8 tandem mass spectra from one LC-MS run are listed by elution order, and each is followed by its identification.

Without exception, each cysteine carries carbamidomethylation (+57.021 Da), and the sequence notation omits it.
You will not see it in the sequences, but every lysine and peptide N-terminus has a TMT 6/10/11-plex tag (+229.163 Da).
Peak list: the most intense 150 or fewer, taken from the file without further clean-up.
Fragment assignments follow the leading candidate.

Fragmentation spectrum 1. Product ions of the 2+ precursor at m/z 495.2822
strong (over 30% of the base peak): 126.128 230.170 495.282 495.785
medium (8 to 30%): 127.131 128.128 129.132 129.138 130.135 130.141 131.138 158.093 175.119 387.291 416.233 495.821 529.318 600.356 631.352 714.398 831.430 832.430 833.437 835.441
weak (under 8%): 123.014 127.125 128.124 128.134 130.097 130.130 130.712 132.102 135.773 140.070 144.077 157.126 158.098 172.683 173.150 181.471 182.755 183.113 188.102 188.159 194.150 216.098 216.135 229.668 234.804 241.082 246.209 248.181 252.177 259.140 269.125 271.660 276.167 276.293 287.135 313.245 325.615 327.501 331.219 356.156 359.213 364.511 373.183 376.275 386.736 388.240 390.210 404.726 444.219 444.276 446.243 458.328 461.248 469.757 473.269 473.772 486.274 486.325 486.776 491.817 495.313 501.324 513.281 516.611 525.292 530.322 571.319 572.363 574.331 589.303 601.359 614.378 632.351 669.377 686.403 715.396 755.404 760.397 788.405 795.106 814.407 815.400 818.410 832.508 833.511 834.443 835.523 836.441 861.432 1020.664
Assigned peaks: 175.119 y1, 276.167 y2, 390.210 y3, 461.248 y4, 574.331 y5, 631.352 y6, 359.213 b1, 416.233 b2, 529.318 b3, 600.356 b4, 714.398 b5, 158.093 y1-NH3, 259.140 y2-NH3, 373.183 y3-NH3, 444.219 y4-NH3, 331.219 a1, 388.240 a2, 501.324 a3, 572.363 a4, 686.403 a5, 486.274 parent-H2O 2+, 495.282 parent 2+, 188.102 internal NT-CO, 216.098 internal NT, 269.125 internal ANT-H2O, 287.135 internal ANT, 230.170 intact tag, 126.128 reporter, 127.125 reporter, 127.131 reporter, 128.124 reporter, 128.128 reporter, 128.134 reporter, 129.132 reporter, 129.138 reporter, 130.130 reporter, 130.135 reporter, 130.141 reporter, 131.138 reporter, 486.776 parent-H2O 2+ isotope, 495.785 parent 2+ isotope, 530.322 b3 isotope, 601.359 b4 isotope, 632.351 y6 isotope, 715.396 b5 isotope
Rank 1: EGLANTR
Est. probability: 99%
Could also be: -
Explained intensity: 71%; Species: Homo sapiens; Order not shown by the fragments: none

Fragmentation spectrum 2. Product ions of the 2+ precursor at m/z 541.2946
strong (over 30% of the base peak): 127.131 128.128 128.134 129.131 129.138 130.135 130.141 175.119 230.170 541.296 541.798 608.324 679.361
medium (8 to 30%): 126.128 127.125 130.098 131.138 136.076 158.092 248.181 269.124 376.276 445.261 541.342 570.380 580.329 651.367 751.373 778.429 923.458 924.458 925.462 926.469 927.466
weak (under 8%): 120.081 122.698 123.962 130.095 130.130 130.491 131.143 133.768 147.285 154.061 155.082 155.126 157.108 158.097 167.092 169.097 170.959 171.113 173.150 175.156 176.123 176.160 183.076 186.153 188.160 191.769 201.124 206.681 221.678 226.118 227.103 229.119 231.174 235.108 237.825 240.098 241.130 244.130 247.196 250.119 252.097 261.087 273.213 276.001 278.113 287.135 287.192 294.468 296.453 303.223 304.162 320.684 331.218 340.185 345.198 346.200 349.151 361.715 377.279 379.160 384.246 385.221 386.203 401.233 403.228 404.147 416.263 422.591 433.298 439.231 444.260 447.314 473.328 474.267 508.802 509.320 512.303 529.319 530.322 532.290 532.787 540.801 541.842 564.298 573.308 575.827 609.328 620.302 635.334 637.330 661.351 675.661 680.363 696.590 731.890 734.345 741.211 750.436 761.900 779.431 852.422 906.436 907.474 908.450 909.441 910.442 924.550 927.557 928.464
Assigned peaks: 175.119 y1, 304.162 y2, 403.228 y3, 474.267 y4, 637.330 y5, 751.373 y6, 331.218 b1, 445.261 b2, 608.324 b3, 679.361 b4, 778.429 b5, 907.474 b6, 157.108 y1-H2O, 158.092 y1-NH3, 287.135 y2-NH3, 385.221 y3-H2O, 386.203 y3-NH3, 620.302 y5-NH3, 734.345 y6-NH3, 661.351 b4-H2O, 303.223 a1, 580.329 a3, 651.367 a4, 750.436 a5, 532.290 parent-H2O 2+, 541.296 parent 2+, 171.113 internal AV, 201.124 internal VE-CO, 229.119 internal VE, 235.108 internal YA, 250.119 internal NY-CO, 278.113 internal NY, 349.151 internal NYA, 136.076 imm. Y, 230.170 intact tag, 126.128 reporter, 127.125 reporter, 127.131 reporter, 128.128 reporter, 128.134 reporter, 129.131 reporter, 129.138 reporter, 130.130 reporter, 130.135 reporter, 130.141 reporter, 131.138 reporter, 131.143 reporter, 176.123 y1 isotope, 231.174 intact tag isotope, 532.787 parent-H2O 2+ isotope, 541.798 parent 2+ isotope, 609.328 b3 isotope, 680.363 b4 isotope, 779.431 b5 isotope
Rank 1: TNYAVER
Est. probability: 99%
Could also be: -
Explained intensity: 74%; Species: Homo sapiens; Order not shown by the fragments: none

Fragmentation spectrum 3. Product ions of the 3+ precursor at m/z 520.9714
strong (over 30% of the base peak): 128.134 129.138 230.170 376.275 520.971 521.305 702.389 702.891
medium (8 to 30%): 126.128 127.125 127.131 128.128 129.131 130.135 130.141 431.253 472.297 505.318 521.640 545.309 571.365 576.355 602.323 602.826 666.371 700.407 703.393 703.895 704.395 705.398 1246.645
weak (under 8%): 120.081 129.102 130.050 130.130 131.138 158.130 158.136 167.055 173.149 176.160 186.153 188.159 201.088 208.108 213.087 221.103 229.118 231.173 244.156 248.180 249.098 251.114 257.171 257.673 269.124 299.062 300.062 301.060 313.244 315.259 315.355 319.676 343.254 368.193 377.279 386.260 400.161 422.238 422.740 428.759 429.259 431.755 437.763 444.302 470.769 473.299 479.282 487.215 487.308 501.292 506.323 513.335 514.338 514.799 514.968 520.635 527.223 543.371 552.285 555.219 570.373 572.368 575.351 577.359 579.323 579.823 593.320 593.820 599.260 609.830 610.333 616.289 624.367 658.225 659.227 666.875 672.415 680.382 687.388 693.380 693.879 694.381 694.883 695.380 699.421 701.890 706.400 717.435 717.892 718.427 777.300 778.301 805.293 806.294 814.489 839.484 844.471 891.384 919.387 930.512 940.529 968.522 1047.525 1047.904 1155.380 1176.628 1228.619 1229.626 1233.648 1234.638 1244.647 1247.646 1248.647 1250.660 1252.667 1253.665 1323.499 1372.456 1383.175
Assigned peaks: 376.275 y1, 505.318 y2, 576.355 y3, 705.398 y4, 431.253 y5 2+, 545.309 y7 2+, 609.830 y8 2+, 343.254 b1, 472.297 b2, 571.365 b3, 700.407 b4, 428.759 b5 2+, 593.320 b8 2+, 487.308 y2-H2O, 244.156 y2-H2O 2+, 687.388 y4-H2O, 844.471 y5-NH3, 422.740 y5-NH3 2+, 839.484 b5-NH3, 968.522 b6-NH3, 315.259 a1, 444.302 a2, 543.371 a3, 672.415 a4, 514.968 parent-H2O 3+, 520.971 parent 3+, 230.170 intact tag, 126.128 reporter, 127.125 reporter, 127.131 reporter, 128.128 reporter, 128.134 reporter, 129.131 reporter, 129.138 reporter, 130.130 reporter, 130.135 reporter, 130.141 reporter, 131.138 reporter, 231.173 intact tag isotope, 377.279 y1 isotope, 429.259 b5 2+ isotope, 431.755 y5 2+ isotope, 473.299 b2 isotope, 506.323 y2 isotope, 521.305 parent 3+ isotope, 521.640 parent 3+ 2nd isotope, 572.368 b3 isotope, 577.359 y3 isotope, 593.820 b8 2+ isotope, 610.333 y8 2+ isotope, 706.400 y4 isotope
Rank 1: LEVEREAEK
Est. probability: 99%
Could also be: -
Explained intensity: 62%; Species: Homo sapiens; Order not shown by the fragments: none

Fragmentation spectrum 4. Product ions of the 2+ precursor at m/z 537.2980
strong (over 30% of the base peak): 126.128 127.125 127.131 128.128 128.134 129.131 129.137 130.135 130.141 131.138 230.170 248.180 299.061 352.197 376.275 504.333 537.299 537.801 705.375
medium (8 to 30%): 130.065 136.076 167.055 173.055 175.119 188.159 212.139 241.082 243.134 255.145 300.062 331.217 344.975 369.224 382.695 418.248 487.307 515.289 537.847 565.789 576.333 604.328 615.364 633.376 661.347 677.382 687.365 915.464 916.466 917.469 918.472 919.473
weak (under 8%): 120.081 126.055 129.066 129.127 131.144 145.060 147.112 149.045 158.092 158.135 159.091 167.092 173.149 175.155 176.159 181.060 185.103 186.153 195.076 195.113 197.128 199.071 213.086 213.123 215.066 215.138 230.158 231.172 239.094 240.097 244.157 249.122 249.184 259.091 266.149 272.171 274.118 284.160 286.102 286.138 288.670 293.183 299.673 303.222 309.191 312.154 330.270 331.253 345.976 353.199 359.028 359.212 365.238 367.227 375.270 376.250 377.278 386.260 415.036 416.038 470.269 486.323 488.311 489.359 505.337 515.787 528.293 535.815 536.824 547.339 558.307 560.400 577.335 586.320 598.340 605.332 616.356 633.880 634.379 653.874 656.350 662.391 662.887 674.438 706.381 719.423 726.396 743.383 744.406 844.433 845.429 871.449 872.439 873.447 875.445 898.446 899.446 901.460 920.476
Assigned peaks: 175.119 y1, 272.171 y2, 369.224 y3, 470.269 y4, 656.350 y5, 743.383 y6, 331.217 b1, 418.248 b2, 604.328 b3, 705.375 b4, 158.092 y1-NH3, 255.145 y2-NH3, 352.197 y3-NH3, 586.320 b3-H2O, 687.365 b4-H2O, 303.222 a1, 576.333 a3, 677.382 a4, 528.293 parent-H2O 2+, 537.299 parent 2+, 159.091 imm. W, 230.170 intact tag, 126.128 reporter, 127.125 reporter, 127.131 reporter, 128.128 reporter, 128.134 reporter, 129.127 reporter, 129.131 reporter, 129.137 reporter, 130.135 reporter, 130.141 reporter, 131.138 reporter, 131.144 reporter, 231.172 intact tag isotope, 353.199 y3-NH3 isotope, 537.801 parent 2+ isotope, 577.335 a3 isotope, 605.332 b3 isotope, 706.381 b4 isotope
Rank 1: TSWTPPR
Est. probability: 99%
Could also be: -
Explained intensity: 55%; Species: Homo sapiens; Order not shown by the fragments: none

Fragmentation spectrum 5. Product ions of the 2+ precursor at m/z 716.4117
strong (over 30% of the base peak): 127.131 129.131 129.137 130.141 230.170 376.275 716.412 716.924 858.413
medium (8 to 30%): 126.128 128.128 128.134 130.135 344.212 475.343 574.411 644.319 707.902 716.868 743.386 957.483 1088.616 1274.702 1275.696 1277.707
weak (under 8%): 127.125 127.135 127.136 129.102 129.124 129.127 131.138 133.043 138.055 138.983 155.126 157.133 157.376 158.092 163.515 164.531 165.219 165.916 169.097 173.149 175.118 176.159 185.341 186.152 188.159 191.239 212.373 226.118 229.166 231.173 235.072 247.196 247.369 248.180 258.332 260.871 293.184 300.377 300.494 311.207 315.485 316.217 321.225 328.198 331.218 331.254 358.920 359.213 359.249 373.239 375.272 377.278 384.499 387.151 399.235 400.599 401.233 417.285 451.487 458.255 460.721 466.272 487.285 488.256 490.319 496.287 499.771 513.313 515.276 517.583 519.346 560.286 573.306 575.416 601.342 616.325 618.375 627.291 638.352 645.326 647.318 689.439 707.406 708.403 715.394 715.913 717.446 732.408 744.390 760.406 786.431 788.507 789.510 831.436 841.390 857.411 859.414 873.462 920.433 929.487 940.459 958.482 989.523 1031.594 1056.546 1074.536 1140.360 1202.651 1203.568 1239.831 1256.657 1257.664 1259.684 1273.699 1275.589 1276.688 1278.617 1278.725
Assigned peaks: 376.275 y1, 475.343 y2, 574.411 y3, 689.439 y4, 788.507 y5, 1031.594 y8, 1088.616 y9, 344.212 b1, 401.233 b2, 458.255 b3, 515.276 b4, 644.319 b5, 743.386 b6, 858.413 b7, 957.483 b8, 1056.546 b9, 359.249 y1-NH3, 627.291 b5-NH3, 841.390 b7-NH3, 940.459 b8-NH3, 316.217 a1, 373.239 a2, 487.285 a4, 616.325 a5, 715.394 a6, 929.487 a8, 707.406 parent-H2O 2+, 707.902 parent-NH3 2+, 716.412 parent 2+, 230.170 intact tag, 126.128 reporter, 127.125 reporter, 127.131 reporter, 127.135 reporter, 127.136 reporter, 128.128 reporter, 128.134 reporter, 129.127 reporter, 129.131 reporter, 129.137 reporter, 130.135 reporter, 130.141 reporter, 131.138 reporter, 231.173 intact tag isotope, 377.278 y1 isotope, 575.416 y3 isotope, 645.326 b5 isotope, 708.403 parent-NH3 2+ isotope, 744.390 b6 isotope, 789.510 y5 isotope, 859.414 b7 isotope, 958.482 b8 isotope
Rank 1: NGGGEVDVVK
Est. probability: 99%
Could also be: -
Explained intensity: 72%; Species: Homo sapiens; Order not shown by the fragments: none

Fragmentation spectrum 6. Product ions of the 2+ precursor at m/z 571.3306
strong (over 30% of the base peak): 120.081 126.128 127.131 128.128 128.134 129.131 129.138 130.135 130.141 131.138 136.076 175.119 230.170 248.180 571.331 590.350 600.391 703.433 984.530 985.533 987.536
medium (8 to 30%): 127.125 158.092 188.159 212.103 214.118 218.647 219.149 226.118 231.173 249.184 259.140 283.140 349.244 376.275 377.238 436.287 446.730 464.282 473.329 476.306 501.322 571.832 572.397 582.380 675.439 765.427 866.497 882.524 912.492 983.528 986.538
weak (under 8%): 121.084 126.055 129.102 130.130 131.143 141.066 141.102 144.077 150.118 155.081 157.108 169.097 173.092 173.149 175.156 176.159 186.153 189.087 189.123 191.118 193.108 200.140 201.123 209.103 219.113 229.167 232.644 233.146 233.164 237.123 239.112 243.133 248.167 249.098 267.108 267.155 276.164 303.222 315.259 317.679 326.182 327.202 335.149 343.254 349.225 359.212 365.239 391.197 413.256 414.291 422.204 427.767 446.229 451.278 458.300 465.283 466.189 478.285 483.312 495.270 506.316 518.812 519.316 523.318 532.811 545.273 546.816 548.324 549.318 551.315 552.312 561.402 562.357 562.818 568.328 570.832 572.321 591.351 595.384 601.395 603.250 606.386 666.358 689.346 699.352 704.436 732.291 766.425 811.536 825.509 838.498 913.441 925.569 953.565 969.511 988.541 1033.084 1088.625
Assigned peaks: 175.119 y1, 276.164 y2, 552.312 y4, 666.358 y5, 765.427 y6, 377.238 b1, 476.306 b2, 590.350 b3, 703.433 b4, 866.497 b5, 157.108 y1-H2O, 158.092 y1-NH3, 259.140 y2-NH3, 422.204 y3-NH3, 458.300 b2-H2O, 349.244 a1, 562.357 a3, 675.439 a4, 838.498 a5, 562.818 parent-NH3 2+, 571.331 parent 2+, 327.202 internal VNL, 391.197 internal NLY, 120.081 imm. F, 136.076 imm. Y, 230.170 intact tag, 126.128 reporter, 127.125 reporter, 127.131 reporter, 128.128 reporter, 128.134 reporter, 129.131 reporter, 129.138 reporter, 130.130 reporter, 130.135 reporter, 130.141 reporter, 131.138 reporter, 131.143 reporter, 121.084 imm. F isotope, 231.173 intact tag isotope, 571.832 parent 2+ isotope, 591.351 b3 isotope, 704.436 b4 isotope, 766.425 y6 isotope
Rank 1: FVNLYTR
Est. probability: 99%
Could also be: -
Explained intensity: 60%; Species: Homo sapiens; Order not shown by the fragments: none

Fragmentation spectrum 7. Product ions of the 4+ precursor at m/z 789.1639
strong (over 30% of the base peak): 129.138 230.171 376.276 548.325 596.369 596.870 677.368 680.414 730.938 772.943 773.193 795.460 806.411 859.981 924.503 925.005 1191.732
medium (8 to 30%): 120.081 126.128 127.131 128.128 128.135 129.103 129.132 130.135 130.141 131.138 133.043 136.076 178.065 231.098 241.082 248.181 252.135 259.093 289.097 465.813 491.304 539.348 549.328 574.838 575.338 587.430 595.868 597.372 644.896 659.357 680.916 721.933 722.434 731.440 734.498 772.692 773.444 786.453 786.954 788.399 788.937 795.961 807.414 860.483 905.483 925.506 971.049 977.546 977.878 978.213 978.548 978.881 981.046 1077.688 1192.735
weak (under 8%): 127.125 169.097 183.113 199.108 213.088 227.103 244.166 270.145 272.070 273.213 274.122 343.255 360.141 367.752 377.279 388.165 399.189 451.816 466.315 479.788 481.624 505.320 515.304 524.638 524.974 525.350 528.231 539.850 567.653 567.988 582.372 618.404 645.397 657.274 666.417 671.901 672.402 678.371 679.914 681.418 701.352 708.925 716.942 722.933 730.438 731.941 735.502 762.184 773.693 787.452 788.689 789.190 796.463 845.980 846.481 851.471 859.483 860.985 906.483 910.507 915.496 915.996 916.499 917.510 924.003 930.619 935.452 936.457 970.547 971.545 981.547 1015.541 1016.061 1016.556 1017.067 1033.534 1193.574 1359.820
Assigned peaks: 376.276 y1, 491.304 y2, 548.325 y3, 677.368 y4, 806.411 y5, 905.483 y6, 1033.534 y7, 1193.574 y8, 587.430 b1, 734.498 b2, 367.752 b2 2+, 930.619 b4, 465.813 b4 2+, 1077.688 b5, 539.348 b5 2+, 1191.732 b6, 596.369 b6 2+, 644.896 b7 2+, 1359.820 b8, 680.414 b8 2+, 730.938 b9 2+, 795.460 b10 2+, 859.981 b11 2+, 924.503 b12 2+, 981.046 b13 2+, 659.357 y4-H2O, 671.901 b8-NH3 2+, 721.933 b9-H2O 2+, 786.453 b10-H2O 2+, 851.471 b11-NH3 2+, 915.496 b12-H2O 2+, 169.097 internal PA, 213.088 internal TE-H2O, 231.098 internal TE, 241.082 internal EE-H2O, 252.135 internal PAT-H2O, 259.093 internal EE, 270.145 internal PAT, 274.122 internal LC, 289.097 internal CQ, 360.141 internal TEE, 388.165 internal CQV, 399.189 internal PATE, 528.231 internal PATEE, 657.274 internal PATEEE, 120.081 imm. F, 133.043 imm. C(cam), 230.171 intact tag, 126.128 reporter, 127.125 reporter, 127.131 reporter, 128.128 reporter, 128.135 reporter, 129.132 reporter, 129.138 reporter, 130.135 reporter, 130.141 reporter, 131.138 reporter, 377.279 y1 isotope, 466.315 b4 2+ isotope, 539.850 b5 2+ isotope, 549.328 y3 isotope, 596.870 b6 2+ isotope, 597.372 b6 2+ 2nd isotope, 645.397 b7 2+ isotope, 672.402 b8-NH3 2+ isotope, 678.371 y4 isotope, 680.916 b8 2+ isotope, 681.418 b8 2+ 2nd isotope, 722.434 b9-H2O 2+ isotope, 722.933 b9-H2O 2+ 2nd isotope, 731.440 b9 2+ isotope, 731.941 b9 2+ 2nd isotope, 735.502 b2 isotope, 786.954 b10-H2O 2+ isotope, 787.452 b10-H2O 2+ 2nd isotope, 795.961 b10 2+ isotope, 796.463 b10 2+ 2nd isotope, 807.414 y5 isotope, 860.483 b11 2+ isotope, 860.985 b11 2+ 2nd isotope, 906.483 y6 isotope, 915.996 b12-H2O 2+ isotope, 916.499 b12-H2O 2+ 2nd isotope, 925.005 b12 2+ isotope, 925.506 b12 2+ 2nd isotope, 981.547 b13 2+ isotope, 1192.735 b6 isotope
Rank 1: KFPVFNPATEEELCQVEEGDK
Est. probability: 99%
Could also be: -
Explained intensity: 75%; Species: Homo sapiens; Order not shown by the fragments: P3-V4

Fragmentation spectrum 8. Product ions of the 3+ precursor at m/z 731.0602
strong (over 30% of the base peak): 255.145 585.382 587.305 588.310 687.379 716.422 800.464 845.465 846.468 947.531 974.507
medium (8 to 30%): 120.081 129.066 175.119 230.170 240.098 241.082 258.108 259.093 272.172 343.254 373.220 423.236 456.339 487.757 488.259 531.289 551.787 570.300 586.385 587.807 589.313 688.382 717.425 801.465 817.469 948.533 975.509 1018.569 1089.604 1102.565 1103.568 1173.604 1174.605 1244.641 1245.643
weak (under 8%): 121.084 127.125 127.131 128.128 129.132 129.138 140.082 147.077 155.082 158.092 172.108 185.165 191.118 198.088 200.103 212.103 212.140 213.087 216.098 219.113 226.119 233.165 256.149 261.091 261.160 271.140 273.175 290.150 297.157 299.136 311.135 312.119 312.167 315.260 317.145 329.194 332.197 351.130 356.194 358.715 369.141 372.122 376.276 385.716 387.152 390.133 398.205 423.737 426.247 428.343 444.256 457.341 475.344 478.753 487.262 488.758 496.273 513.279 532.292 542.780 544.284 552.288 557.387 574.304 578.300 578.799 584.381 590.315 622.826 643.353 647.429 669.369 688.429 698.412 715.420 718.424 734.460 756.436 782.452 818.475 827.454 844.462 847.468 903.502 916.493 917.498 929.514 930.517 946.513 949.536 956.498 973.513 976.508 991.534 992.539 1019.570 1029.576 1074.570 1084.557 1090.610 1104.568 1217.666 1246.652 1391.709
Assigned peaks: 175.119 y1, 272.172 y2, 373.220 y3, 444.256 y4, 531.289 y5, 588.310 y6, 687.379 y7, 800.464 y8, 947.531 y9, 1018.569 y10, 1089.604 y11, 1217.666 y12, 343.254 b1, 456.339 b2, 585.382 b3, 716.422 b4, 845.465 b5, 974.507 b6, 1102.565 b7, 1173.604 b8, 1244.641 b9, 1391.709 b10, 158.092 y1-NH3, 255.145 y2-NH3, 356.194 y3-NH3, 426.247 y4-H2O, 513.279 y5-H2O, 570.300 y6-H2O, 669.369 y7-H2O, 782.452 y8-H2O, 929.514 y9-H2O, 698.412 b4-H2O, 827.454 b5-H2O, 956.498 b6-H2O, 1084.557 b7-H2O, 315.260 a1, 428.343 a2, 557.387 a3, 688.429 a4, 817.469 a5, 946.513 a6, 1074.570 a7, 172.108 internal QA-CO, 191.118 internal AF-CO, 198.088 internal GSA-H2O, 200.103 internal QA, 216.098 internal GSA, 219.113 internal AF, 233.165 internal FL-CO, 240.098 internal EQ-H2O, 241.082 internal EE-H2O, 258.108 internal EQ, 259.093 internal EE, 261.091 internal EM, 261.160 internal FL, 271.140 internal QAA, 290.150 internal AAF, 317.145 internal GSAT, 332.197 internal AFL, 369.141 internal EEQ-H2O, 372.122 internal EME-H2O, 387.152 internal EEQ, 390.133 internal EME, 120.081 imm. F, 230.170 intact tag, 127.125 reporter, 127.131 reporter, 128.128 reporter, 129.132 reporter, 129.138 reporter, 121.084 imm. F isotope, 256.149 y2-NH3 isotope, 273.175 y2 isotope, 457.341 b2 isotope, 532.292 y5 isotope, 586.385 b3 isotope, 589.313 y6 isotope, 590.315 y6 2nd isotope, 688.382 y7 isotope, 717.425 b4 isotope, 718.424 b4 2nd isotope, 801.465 y8 isotope, 818.475 a5 isotope, 846.468 b5 isotope, 847.468 b5 2nd isotope, 930.517 y9-H2O isotope, 948.533 y9 isotope, 949.536 y9 2nd isotope, 975.509 b6 isotope, 976.508 b6 2nd isotope, 1019.570 y10 isotope, 1090.610 y11 isotope, 1103.568 b7 isotope, 1104.568 b7 2nd isotope, 1174.605 b8 isotope, 1245.643 b9 isotope, 1246.652 b9 2nd isotope
Rank 1: LLEMEEQAAFLVGSATPR
Est. probability: 99%
Could also be: -
Explained intensity: 81%; Species: Homo sapiens; Order not shown by the fragments: none

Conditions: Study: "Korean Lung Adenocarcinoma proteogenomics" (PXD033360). The sample was taken from Homo sapiens. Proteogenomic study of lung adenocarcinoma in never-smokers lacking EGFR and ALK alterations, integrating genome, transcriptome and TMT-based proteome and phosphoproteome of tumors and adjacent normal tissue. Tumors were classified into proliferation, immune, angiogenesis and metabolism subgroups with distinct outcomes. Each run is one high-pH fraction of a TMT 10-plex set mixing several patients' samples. Experimental condition: material: lung tissue; clinical group: never-smoker lung adenocarcinoma without EGFR or ALK alteration; extract: tryptic peptides, high-pH reversed-phase fraction, global proteome; fraction: 24. The peptides come from proteins digested with trypsin. Recorded with HCD fragmentation (instrument: Q Exactive).